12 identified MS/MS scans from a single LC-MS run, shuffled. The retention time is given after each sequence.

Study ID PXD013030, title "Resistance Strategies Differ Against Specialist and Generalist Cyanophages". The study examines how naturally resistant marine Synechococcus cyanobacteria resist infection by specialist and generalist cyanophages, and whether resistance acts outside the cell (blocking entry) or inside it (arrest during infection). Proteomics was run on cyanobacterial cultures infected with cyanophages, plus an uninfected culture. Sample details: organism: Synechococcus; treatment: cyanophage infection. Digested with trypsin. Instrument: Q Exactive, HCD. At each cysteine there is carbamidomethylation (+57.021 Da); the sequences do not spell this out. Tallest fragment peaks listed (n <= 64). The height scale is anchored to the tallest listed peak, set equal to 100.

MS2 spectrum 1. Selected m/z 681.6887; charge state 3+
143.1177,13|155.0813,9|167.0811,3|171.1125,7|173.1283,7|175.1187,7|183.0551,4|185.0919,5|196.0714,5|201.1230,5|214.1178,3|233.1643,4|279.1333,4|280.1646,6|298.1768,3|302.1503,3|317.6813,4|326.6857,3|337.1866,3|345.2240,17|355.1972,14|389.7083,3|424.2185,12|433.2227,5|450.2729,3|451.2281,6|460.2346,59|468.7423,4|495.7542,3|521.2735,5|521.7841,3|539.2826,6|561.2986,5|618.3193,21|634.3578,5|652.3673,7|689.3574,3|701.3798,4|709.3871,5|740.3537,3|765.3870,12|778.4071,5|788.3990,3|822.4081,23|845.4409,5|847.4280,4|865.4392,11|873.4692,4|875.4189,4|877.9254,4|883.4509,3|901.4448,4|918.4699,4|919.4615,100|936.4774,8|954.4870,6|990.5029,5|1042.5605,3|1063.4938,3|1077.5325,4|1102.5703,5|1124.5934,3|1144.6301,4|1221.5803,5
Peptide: AVPSIGPSLGSSAPGFGTDGIR [firm]
Peak identities:
mz,ion
143.1177,a2
155.0813,int GP
167.0811,int PS-H2O
171.1125,b2
173.1283,int SI-CO
175.1187,y1
185.0919,int PS
201.1230,int SI
280.1646,int PSI-H2O
298.1768,int PSI
302.1503,int PGF
337.1866,b4-H2O
345.2240,y3
355.1972,b4
450.2729,b5-H2O
451.2281,y9-H2O(2+)
460.2346,y9(2+)
495.7542,y10(2+)
539.2826,int PSIGPS
561.2986,y5
618.3193,y6
709.3871,b8
765.3870,y7
822.4081,y8
901.4448,y9-H2O
919.4615,y9
990.5029,y10
1077.5325,y11
1124.5934,b13
1221.5803,y13
Eluted at 164.7 min

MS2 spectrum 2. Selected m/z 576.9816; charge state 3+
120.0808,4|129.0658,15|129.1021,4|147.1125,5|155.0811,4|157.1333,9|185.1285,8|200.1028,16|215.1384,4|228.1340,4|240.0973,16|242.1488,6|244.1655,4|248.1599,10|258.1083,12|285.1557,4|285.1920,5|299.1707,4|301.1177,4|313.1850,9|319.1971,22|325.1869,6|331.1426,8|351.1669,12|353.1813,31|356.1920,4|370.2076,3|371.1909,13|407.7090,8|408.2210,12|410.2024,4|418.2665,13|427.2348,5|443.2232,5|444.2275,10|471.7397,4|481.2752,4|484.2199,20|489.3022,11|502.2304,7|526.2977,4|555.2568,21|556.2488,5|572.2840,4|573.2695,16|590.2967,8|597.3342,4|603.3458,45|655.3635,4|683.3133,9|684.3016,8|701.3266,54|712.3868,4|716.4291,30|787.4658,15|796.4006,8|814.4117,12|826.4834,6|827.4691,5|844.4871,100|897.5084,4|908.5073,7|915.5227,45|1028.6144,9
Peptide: EQLMAQIAGAINAVATK [firm]
Peak identities:
mz,ion
129.0658,int AG
129.1021,y1-H2O
147.1125,y1
157.1333,int IA-CO
185.1285,int IA
200.1028,int AQ
228.1340,int IN
240.0973,b2-H2O
242.1488,int QL
248.1599,y2
258.1083,b2
285.1557,int NAV
299.1707,int AIN
313.1850,int AQI
319.1971,y3
331.1426,int MAQ
353.1813,b3-H2O
356.1920,int GAIN
370.2076,int QIAG
371.1909,b3
418.2665,y4
444.2275,int QLMA
484.2199,b4-H2O
489.3022,y5
502.2304,b4
555.2568,b5-H2O
573.2695,b5
603.3458,y6
683.3133,b6-H2O
684.3016,b6-NH3
701.3266,b6
716.4291,y7
787.4658,y8
796.4006,b7-H2O
814.4117,b7
826.4834,y9-H2O
844.4871,y9
897.5084,y10-H2O
915.5227,y10
1028.6144,y11
Eluted at 226.7 min

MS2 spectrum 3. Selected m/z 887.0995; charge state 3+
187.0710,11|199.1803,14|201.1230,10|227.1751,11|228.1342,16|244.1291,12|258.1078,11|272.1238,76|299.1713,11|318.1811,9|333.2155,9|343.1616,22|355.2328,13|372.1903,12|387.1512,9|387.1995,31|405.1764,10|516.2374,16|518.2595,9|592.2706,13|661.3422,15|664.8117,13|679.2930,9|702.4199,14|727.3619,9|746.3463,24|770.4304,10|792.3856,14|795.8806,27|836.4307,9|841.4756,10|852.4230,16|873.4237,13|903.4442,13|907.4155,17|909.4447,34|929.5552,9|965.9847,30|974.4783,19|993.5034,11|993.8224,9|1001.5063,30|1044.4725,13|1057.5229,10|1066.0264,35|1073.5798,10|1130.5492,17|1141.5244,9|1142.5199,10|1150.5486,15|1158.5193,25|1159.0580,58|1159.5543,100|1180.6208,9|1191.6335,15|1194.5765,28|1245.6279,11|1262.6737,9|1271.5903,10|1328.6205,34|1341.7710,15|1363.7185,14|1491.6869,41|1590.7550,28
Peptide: GDVAGEEALNIVYGINHDLYEPDR [good]
Peak identities:
mz,ion
187.0710,int GE
228.1342,int LN
244.1291,a3
258.1078,int AGE
272.1238,b3
299.1713,int ALN
343.1616,b4
387.1512,int AGEE
387.1995,y3
516.2374,y4
664.8117,y11(2+)
746.3463,y12(2+)
792.3856,y6
795.8806,y13(2+)
852.4230,y14(2+)
907.4155,y7
909.4447,y15(2+)
965.9847,y16(2+)
1001.5063,y17(2+)
1044.4725,y8
1057.5229,y18-NH3(2+)
1066.0264,y18(2+)
1130.5492,y19(2+)
1150.5486,y20-NH3(2+)
1158.5193,y9
1159.0580,y20(2+)
1159.5543,y20(2+) M+1
1194.5765,y21(2+)
1271.5903,y10
1328.6205,y11
1491.6869,y12
1590.7550,y13
Eluted at 224.3 min

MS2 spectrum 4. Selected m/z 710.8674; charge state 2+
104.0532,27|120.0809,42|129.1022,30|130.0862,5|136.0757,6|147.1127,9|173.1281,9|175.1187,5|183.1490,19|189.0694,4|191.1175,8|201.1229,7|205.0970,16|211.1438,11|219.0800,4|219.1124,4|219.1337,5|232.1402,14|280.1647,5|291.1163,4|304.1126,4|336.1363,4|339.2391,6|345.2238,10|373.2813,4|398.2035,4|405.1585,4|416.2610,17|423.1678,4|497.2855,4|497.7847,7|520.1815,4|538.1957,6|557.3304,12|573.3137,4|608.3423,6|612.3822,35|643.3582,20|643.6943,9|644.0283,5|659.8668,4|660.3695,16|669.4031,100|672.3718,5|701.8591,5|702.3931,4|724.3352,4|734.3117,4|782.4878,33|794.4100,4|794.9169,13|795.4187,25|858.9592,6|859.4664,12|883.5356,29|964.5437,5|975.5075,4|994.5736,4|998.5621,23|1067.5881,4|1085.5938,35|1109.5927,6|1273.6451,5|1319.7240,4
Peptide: FGMSDTLGPVALGR [firm]
Peak identities:
mz,ion
104.0532,M immonium
120.0809,F immonium
175.1187,y1
189.0694,int GM
205.0970,b2
219.0800,int MS
232.1402,y2
304.1126,int SDT
336.1363,b3
345.2238,y3
405.1585,b4-H2O
416.2610,y4
423.1678,b4
520.1815,b5-H2O
538.1957,b5
612.3822,y6
669.4031,y7
701.8591,precursor-H2O(2+)
734.3117,b7-H2O
782.4878,y8
883.5356,y9
998.5621,y10
1067.5881,y11-H2O
1085.5938,y11
1273.6451,y13
Eluted at 161.8 min

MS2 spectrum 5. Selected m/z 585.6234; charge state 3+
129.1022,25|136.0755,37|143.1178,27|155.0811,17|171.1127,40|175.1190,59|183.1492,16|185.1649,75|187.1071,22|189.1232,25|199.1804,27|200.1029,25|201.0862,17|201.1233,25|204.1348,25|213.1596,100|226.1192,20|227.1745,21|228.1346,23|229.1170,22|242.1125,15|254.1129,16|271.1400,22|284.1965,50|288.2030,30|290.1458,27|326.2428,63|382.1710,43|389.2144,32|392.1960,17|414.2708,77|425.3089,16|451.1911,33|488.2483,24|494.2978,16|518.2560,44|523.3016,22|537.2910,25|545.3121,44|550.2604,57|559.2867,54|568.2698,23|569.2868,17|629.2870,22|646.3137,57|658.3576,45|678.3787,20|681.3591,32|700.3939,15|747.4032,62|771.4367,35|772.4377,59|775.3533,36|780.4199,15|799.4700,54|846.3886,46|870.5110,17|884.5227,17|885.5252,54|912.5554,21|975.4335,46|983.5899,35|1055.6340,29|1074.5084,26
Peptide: [-17.0265]-QAAQSVIVEAEQEVDR [firm]
Peak identities:
mz,ion
155.0811,a2
175.1190,y1
226.1192,a3
254.1129,b3
271.1400,int AAQ
290.1458,y2
382.1710,b4
389.2144,y3
451.1911,b5-H2O
518.2560,y4
550.2604,b6-H2O
568.2698,b6
629.2870,y5-NH3
646.3137,y5
681.3591,b7
775.3533,y6
780.4199,b8
846.3886,y7
975.4335,y8
1074.5084,y9
Eluted at 197.8 min

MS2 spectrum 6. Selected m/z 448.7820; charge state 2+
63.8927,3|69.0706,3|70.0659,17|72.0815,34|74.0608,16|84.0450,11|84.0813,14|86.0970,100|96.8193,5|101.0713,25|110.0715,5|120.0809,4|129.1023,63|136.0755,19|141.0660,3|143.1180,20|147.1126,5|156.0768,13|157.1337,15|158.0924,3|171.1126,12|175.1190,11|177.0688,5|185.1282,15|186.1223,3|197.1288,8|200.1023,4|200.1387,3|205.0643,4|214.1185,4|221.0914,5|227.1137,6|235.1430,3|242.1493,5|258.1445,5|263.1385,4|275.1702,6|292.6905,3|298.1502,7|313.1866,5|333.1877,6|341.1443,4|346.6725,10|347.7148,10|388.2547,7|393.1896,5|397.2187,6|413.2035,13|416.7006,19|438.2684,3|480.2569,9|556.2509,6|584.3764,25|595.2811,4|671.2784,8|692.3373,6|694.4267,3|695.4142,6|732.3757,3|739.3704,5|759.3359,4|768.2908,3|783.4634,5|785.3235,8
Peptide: IAQPVIQK [firm]
Peak identities:
mz,ion
70.0659,P immonium
72.0815,V immonium
84.0450,Q-NH3 immonium
84.0813,K-NH3 immonium
86.0970,L/I immonium
101.0713,Q immonium
129.1023,y1-H2O
147.1126,y1
157.1337,a2
185.1282,b2
258.1445,y2-NH3
275.1702,y2
292.6905,y5(2+)
313.1866,b3
388.2547,y3
438.2684,int QPVI
584.3764,y5
695.4142,y6-NH3
783.4634,y7
Apparently also in the isolation window: M[+15.9949]GPDFSAR [z=2] - y1 175.1190, b2 205.0643, y3 333.1877, y4 480.2569, y5 595.2811, y6 692.3373
Eluted at 61.7 min

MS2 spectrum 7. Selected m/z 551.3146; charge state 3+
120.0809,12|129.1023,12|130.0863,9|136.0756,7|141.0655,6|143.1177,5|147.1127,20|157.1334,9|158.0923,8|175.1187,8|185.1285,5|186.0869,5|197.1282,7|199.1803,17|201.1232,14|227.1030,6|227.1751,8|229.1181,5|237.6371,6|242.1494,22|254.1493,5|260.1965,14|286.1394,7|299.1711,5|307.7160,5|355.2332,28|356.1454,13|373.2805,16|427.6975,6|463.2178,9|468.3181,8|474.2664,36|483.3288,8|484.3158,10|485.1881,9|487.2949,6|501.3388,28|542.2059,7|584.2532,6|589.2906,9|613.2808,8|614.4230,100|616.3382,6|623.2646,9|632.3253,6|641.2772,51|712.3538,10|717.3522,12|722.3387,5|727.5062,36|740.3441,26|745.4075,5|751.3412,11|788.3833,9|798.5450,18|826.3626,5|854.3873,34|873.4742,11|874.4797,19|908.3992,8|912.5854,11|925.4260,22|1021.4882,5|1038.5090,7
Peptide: VPEEEGVNALIQLIK [good]; else PVEEEGVNALIQLIK [speculative]
These differ by one swap of neighbours.
Peak identities for the first candidate:
mz,ion
129.1023,y1-H2O
130.0863,y1-NH3
147.1127,y1
157.1334,int AL-CO
158.0923,int NA-CO
185.1285,int AL
186.0869,int NA
197.1282,b2
199.1803,int LI-CO
227.1030,int PE
227.1751,int LI
242.1494,int IQ
260.1965,y2
286.1394,int EGV
299.1711,int NAL
307.7160,y5(2+)
355.2332,int LIQ
356.1454,int PEE
373.2805,y3
468.3181,int LIQL
483.3288,y4-H2O
484.3158,y4-NH3
485.1881,int PEEE
501.3388,y4
542.2059,int PEEEG
584.2532,b5
613.2808,a6
614.4230,y5
623.2646,b6-H2O
641.2772,b6
712.3538,a7
722.3387,b7-H2O
727.5062,y6
740.3441,b7
798.5450,y7
854.3873,b8
908.3992,b9-NH3
912.5854,y8
925.4260,b9
1021.4882,b10-NH3
1038.5090,b10
Eluted at 225.4 min

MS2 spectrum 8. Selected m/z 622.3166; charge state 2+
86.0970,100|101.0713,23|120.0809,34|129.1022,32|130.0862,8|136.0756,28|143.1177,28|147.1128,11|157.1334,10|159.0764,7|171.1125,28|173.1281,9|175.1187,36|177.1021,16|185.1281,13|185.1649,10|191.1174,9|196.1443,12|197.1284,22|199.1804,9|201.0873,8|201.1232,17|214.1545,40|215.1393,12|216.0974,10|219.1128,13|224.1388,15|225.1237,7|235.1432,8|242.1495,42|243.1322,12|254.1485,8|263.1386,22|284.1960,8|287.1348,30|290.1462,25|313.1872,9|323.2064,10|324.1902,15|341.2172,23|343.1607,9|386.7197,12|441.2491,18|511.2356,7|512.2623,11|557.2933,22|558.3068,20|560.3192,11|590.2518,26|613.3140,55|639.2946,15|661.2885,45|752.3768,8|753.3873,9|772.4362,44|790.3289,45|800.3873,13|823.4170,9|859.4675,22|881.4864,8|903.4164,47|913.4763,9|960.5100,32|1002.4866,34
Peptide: QLVLEAGQDDR [firm]
Peak identities:
mz,ion
86.0970,L/I immonium
101.0713,a1
175.1187,y1
201.0873,int EA
214.1545,a2
215.1393,int LE-CO
224.1388,b2-H2O
225.1237,b2-NH3
242.1495,b2
243.1322,int LE
290.1462,y2
323.2064,b3-H2O
324.1902,b3-NH3
341.2172,b3
590.2518,y5
613.3140,precursor-H2O(2+)
661.2885,y6
790.3289,y7
903.4164,y8
1002.4866,y9
Eluted at 85.7 min

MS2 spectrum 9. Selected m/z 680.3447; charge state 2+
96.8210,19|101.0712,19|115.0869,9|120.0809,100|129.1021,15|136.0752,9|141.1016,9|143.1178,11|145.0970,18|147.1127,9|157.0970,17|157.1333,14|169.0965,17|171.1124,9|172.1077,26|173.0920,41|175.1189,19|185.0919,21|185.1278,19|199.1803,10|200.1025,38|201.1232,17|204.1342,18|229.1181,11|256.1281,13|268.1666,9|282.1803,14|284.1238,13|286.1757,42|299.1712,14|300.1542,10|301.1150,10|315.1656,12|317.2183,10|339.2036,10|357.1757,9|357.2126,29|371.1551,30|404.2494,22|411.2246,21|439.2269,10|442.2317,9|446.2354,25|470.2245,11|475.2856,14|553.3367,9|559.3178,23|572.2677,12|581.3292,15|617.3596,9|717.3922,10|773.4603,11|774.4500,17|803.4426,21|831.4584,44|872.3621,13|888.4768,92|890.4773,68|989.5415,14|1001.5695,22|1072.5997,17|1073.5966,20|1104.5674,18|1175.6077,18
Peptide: SPADVSWTEVIR [good]
Peak identities:
mz,ion
157.0970,a2
175.1189,y1
185.0919,b2
256.1281,b3
284.1238,int PAD
371.1551,b4
442.2317,a5
470.2245,b5
617.3596,y5
803.4426,y6
890.4773,y7
989.5415,y8
1104.5674,y9
1175.6077,y10
Eluted at 158.6 min

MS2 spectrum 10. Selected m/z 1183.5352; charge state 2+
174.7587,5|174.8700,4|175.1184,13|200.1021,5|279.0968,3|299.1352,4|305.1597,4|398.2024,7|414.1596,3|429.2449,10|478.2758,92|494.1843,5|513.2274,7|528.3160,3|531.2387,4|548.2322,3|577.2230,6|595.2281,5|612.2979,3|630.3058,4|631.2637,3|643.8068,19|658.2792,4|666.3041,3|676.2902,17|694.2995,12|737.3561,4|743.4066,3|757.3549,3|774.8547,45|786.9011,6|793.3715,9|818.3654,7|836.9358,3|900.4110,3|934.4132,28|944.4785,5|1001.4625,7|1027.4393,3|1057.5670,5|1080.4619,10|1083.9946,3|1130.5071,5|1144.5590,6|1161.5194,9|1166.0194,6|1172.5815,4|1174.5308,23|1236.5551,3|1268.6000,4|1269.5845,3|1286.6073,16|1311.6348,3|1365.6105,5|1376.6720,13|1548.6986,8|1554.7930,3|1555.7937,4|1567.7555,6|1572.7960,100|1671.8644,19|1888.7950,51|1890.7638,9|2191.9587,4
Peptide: AQLGEGFDFDRETYGSDGVFR [firm]
Peak identities:
mz,ion
175.1184,y1
200.1021,b2
305.1597,y2-NH3
478.2758,y4
643.8068,y11(2+)
737.3561,y7
774.8547,y13(2+)
818.3654,b8
900.4110,y8
934.4132,y16(2+)
1001.4625,y9
1027.4393,y18(2+)
1080.4619,b10
1083.9946,y19(2+)
1130.5071,y10
1174.5308,precursor-H2O(2+)
1236.5551,b11
1268.6000,y11-H2O
1269.5845,y11-NH3
1286.6073,y11
1365.6105,b12
1548.6986,y13
1888.7950,b17
2191.9587,b20
Eluted at 169.2 min

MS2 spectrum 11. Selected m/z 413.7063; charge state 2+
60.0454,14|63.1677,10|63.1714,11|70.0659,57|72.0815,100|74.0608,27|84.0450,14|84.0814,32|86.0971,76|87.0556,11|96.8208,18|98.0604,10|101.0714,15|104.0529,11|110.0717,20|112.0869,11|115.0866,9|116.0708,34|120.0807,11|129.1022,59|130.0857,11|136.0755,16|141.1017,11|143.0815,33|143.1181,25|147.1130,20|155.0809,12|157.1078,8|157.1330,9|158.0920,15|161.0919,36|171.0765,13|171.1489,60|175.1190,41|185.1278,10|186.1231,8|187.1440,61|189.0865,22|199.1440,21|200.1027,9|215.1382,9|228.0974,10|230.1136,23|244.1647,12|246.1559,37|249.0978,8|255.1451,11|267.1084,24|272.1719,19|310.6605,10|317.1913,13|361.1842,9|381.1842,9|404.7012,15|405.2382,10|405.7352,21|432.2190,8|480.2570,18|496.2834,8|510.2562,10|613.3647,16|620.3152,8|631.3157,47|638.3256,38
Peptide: STGTYAAR [firm]
Peak identities:
mz,ion
60.0454,a1
74.0608,T immonium
112.0869,R-NH3 immonium
136.0755,Y immonium
157.1078,y1-H2O
158.0920,y1-NH3
161.0919,a2
171.0765,b2-H2O
175.1190,y1
189.0865,b2
228.0974,b3-H2O
246.1559,y2
310.6605,y6-H2O(2+)
317.1913,y3
361.1842,y7-H2O(2+)
404.7012,precursor-H2O(2+)
480.2570,y4
620.3152,y6-H2O
638.3256,y6
Eluted at 43.3 min

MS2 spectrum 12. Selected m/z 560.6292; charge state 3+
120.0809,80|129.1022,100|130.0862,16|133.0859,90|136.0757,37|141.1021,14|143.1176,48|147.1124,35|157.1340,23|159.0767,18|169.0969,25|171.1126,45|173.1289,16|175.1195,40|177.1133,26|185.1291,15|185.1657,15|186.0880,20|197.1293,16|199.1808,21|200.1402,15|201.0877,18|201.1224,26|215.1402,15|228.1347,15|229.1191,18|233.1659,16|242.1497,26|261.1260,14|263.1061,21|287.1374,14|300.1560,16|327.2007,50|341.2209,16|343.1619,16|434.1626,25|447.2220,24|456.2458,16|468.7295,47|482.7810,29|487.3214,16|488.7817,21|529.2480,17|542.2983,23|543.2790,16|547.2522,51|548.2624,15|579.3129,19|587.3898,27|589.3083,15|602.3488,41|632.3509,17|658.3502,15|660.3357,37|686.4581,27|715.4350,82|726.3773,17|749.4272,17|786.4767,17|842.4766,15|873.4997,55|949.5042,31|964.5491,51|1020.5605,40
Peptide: TGQM[+15.9949]ILM[+15.9949]SAIDNLIK [firm]
Peak identities:
mz,ion
129.1022,y1-H2O
130.0862,y1-NH3
147.1124,y1
159.0767,b2
287.1374,b3
300.1560,int AID
343.1619,int IDN
456.2458,int IDNL
487.3214,y4
529.2480,b5-H2O
547.2522,b5
602.3488,y5
660.3357,b6
715.4350,y6
786.4767,y7
873.4997,y8
Eluted at 222.2 min